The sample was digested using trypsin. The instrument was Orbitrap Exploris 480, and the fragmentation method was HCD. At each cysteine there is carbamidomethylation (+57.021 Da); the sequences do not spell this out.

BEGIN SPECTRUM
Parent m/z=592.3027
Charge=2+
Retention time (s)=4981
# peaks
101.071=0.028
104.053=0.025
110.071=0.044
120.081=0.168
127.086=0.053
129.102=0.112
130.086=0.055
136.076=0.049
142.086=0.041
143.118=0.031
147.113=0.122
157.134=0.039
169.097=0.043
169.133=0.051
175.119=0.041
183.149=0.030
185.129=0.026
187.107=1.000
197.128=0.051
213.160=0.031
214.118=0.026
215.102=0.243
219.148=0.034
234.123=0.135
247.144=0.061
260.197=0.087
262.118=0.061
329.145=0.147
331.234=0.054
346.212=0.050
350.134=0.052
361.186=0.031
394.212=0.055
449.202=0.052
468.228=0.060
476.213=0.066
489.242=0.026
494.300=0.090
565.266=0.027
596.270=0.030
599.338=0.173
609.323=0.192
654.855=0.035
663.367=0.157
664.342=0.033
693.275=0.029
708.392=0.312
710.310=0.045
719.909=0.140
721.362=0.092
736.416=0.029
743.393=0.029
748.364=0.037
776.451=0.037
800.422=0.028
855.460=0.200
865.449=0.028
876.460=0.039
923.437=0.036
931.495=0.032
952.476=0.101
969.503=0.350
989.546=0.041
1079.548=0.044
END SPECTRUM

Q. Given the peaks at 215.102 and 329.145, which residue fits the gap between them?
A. A gap of 114.043 fits asparagine (N), residue mass 114.043.

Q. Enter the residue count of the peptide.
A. Length: 10 residues.

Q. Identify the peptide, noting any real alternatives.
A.
#1 DVNFVDYAIK [99%]

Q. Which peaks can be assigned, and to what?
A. 120.081 is imm. F, 129.102 is y1-18, 130.086 is y1-17, 136.076 is imm. Y, 147.113 is y1, 157.134 is internal-AI-28, 185.129 is internal-AI, 187.107 is a2, 214.118 is internal-VN, 215.102 is b2, 219.148 is internal-FV-28, 234.123 is internal-NF-28, 247.144 is internal-FV, 260.197 is y2, 262.118 is internal-NF, 329.145 is b3, 331.234 is y3, 350.134 is internal-DYA, 361.186 is internal-VNF, 449.202 is internal-VDYA, 476.213 is b4, 494.300 is y4, 609.323 is y5, 708.392 is y6, 855.460 is y7, 952.476 is y8-17, 969.503 is y8
Likely also present: LGHADAVGPILQGIARPVNDLSR, 4+, precursor 593.08. Ions: 175.119 is y1, 664.342 is b7, 721.362 is b8, 800.422 is y7, 931.495 is b10